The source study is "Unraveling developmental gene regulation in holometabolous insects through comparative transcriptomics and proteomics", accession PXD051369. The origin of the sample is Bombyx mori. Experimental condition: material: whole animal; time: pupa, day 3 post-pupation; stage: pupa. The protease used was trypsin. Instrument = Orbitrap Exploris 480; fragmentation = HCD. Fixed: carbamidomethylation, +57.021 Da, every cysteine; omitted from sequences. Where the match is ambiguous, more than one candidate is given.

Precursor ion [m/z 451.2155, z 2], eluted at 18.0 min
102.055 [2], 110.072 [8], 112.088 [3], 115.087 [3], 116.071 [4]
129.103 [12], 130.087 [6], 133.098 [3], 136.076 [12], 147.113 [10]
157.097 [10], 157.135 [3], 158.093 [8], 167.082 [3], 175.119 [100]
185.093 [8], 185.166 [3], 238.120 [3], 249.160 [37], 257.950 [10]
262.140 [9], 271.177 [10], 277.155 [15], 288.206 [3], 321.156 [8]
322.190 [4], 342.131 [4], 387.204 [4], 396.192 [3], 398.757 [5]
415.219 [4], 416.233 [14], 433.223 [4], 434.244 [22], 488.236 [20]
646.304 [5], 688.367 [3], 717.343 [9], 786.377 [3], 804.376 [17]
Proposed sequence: PSAGTPEDK
Posterior probability: 0.99
Mods: none; Molecular formula: C37H60N10O16; Organism: Bombyx mori; Measured neutral mass: 900.416 Da; Order taken from the database: G4-T5, P6-E7
Labelled peaks: 102.055 = E immonium | 129.103 = y1-H2O | 130.087 = y1-NH3 | 147.113 = y1 | 157.097 = a2 | 167.082 = b2-H2O | 185.093 = b2 | 238.120 = b3-H2O | 262.140 = y2 | 342.131 = int. PED | 396.192 = b5-H2O | 488.236 = y4 | 646.304 = y6 | 717.343 = y7 | 804.376 = y8